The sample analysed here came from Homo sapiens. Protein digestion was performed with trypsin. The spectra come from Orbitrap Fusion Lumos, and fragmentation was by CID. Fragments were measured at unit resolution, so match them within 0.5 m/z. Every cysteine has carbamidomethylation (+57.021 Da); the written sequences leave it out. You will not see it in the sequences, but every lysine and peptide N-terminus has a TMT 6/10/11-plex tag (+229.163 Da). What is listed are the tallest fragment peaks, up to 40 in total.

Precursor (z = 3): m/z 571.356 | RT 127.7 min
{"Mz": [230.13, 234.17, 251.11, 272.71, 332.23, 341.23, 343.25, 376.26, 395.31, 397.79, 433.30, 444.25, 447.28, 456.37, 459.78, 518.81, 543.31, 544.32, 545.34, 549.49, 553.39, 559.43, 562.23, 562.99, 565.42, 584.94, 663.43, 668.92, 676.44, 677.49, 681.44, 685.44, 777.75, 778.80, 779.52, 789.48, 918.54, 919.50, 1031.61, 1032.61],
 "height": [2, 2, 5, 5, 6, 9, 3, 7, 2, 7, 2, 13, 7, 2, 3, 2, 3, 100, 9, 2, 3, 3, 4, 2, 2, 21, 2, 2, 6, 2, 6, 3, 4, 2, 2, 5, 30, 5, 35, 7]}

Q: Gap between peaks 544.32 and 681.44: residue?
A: A gap of 137.12 fits histidine (H), residue mass 137.06.

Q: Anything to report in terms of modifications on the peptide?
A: No modifications to list.

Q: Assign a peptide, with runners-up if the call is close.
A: IIGYLEIHPAK
Estimated probability: 99%
Next best: -

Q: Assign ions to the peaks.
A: 376.26 y1, 447.28 y2, 544.32 y3, 272.71 y3++, 681.44 y4, 341.23 y4++, 397.79 y5++, 685.44 y10++, 343.25 b1, 456.37 b2, 676.44 b4, 789.48 b5, 918.54 b6, 459.78 b6++, 1031.61 b7, 584.94 b8++, 565.42 parent-H2O+++, 545.34 y3 iso1, 677.49 b4 iso1, 919.50 b6 iso1, 1032.61 b7 iso1

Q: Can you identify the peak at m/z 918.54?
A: At m/z 918.54 the ion is b6, which denotes the first 6 residues (IIGYLE), charge 1+.

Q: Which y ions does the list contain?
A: y1, y2, y3, y4, y5 and y10.

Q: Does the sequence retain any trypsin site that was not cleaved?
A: Zero missed sites.

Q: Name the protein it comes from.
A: Metastasis-associated protein MTA3 (MTA3, Q9BTC8), residues 533 to 543.